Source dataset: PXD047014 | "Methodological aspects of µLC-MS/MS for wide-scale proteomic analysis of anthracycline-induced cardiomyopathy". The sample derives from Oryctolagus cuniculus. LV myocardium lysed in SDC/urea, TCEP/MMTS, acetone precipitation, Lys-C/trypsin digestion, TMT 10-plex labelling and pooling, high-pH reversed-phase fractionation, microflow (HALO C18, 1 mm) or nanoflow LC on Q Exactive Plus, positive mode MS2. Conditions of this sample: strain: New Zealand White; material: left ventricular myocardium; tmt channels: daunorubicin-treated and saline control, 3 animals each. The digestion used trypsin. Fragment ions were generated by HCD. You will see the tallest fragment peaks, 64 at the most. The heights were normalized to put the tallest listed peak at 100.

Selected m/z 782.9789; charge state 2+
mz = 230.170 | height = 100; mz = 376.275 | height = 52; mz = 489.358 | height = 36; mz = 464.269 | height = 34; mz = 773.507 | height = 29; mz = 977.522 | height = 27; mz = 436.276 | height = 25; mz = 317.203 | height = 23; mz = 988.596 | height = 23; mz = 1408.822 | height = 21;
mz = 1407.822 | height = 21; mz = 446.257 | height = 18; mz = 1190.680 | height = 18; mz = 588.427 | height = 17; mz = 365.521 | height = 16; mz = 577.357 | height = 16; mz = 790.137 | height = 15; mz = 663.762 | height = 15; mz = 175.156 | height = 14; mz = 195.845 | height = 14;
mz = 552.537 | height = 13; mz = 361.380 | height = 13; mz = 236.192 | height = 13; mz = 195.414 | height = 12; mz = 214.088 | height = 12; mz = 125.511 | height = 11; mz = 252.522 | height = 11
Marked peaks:
376.275,y1 +K(+229.16)
489.358,y2 +L
588.427,y3 +V
773.507,y5 +GQ
988.596,y7 +SQ
317.203,b1 +(+229.16)-S
464.269,b2 +F
577.357,b3 +L
977.522,b7
446.257,b2-H2O
436.276,a2
230.170,whole tag
Leading candidate: (+229.16)-SFLSQGQVLK(+229.16) (near certain, 99%)
PTMs: a TMT 6/10/11-plex tag on the N-terminus and a TMT 6/10/11-plex tag on K10
Chemical formula: C66[13C]8H123N15[15N]2O19
Calculated monoisotopic mass: 1563.9390 Da
Mass error: +2.7 ppm
Share of listed intensity explained: 65%
Backbone bonds with an ion: 7 of 9
Neutral mass: 1563.943 Da